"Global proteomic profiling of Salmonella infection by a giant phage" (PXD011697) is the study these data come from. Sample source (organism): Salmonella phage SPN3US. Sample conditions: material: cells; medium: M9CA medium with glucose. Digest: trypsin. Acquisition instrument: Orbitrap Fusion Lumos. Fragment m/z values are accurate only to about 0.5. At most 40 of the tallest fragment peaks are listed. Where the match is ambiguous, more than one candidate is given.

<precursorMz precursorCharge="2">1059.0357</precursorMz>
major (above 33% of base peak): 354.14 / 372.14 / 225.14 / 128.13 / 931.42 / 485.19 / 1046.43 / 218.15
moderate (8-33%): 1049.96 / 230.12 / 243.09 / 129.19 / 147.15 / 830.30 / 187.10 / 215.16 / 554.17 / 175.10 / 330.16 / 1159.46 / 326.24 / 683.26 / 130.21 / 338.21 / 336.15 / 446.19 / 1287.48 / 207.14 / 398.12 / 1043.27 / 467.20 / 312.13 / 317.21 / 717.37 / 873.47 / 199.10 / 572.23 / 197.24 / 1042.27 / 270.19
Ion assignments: 147.15 -> y1 +K, 218.15 -> y2 +A, 317.21 -> y3 +V, 446.19 -> y4 +E, 717.37 -> y6 +RD, 931.42 -> y8 +TL, 1046.43 -> y9 +D, 1159.46 -> y10 +I, 873.47 -> y15 2+, 243.09 -> b2 +(ac)-IS, 372.14 -> b3 +E, 485.19 -> b4 +L, 572.23 -> b5 +S, 830.30 -> b7 +EE, 225.14 -> b2-H2O, 354.14 -> b3-H2O, 467.20 -> b4-H2O, 554.17 -> b5-H2O, 683.26 -> b6-H2O, 128.13 -> a1, 215.16 -> a2, 1287.48 -> b11 or y11, 1049.96 -> p-H2O 2+
Sequence: (ac)-ISELSEEQIDTLRDEVAK - probable, 90%
PTMs: acetylation on the N-terminus
Theoretical neutral mass: 2116.0536 Da
Intensity explained: 71%
Bonds covered: 13 of 17
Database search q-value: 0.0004
Neutral mass: 2116.057 Da